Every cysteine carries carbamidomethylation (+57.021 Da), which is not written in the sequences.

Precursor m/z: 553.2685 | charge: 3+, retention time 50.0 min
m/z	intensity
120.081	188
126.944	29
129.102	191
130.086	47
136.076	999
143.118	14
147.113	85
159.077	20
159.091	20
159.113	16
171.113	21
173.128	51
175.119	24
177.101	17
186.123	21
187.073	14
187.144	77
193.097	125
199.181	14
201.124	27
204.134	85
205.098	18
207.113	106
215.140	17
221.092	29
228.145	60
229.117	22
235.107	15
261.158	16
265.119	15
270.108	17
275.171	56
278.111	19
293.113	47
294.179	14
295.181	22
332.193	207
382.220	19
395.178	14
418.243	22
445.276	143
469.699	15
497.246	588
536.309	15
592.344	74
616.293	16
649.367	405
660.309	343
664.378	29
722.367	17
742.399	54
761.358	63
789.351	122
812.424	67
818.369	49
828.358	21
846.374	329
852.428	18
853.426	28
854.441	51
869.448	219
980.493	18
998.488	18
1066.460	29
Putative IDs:
* RAPGDYEGYGFLGAGK: 99%
Chemical formula: C75H108N20O23
Bonds covered: 13 of 15
Observed mass: 1656.784 Da
Identified fragments:
ion	m/z
F immonium	120.08
y1-H2O+	129.10
y1-NH3+	130.09
Y immonium	136.08
LG-CO internal	143.12
y1+	147.11
EG-CO internal	159.08
LG internal	171.11
GF-CO internal	177.10
y2-H2O+	186.12
EG internal	187.07
GY-CO internal	193.10
y2+	204.13
GF internal	205.10
GY internal	221.09
b2+	228.15
FL internal	261.16
YE-CO internal	265.12
PGD internal	270.11
y3+	275.17
GYG internal	278.11
YE internal	293.11
y4+	332.19
b4+	382.22
b7++	395.18
y5+	445.28
b5+	497.25
y6+	592.34
y7+	649.37
b6+	660.31
a7+	761.36
b7+	789.35
y8+	812.42
b8-H2O+	828.36
b8+	846.37
y9-NH3+	852.43
y9+	869.45
y10+	998.49
b10+	1066.46

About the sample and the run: enzyme=trypsin. Precursors were fragmented using HCD.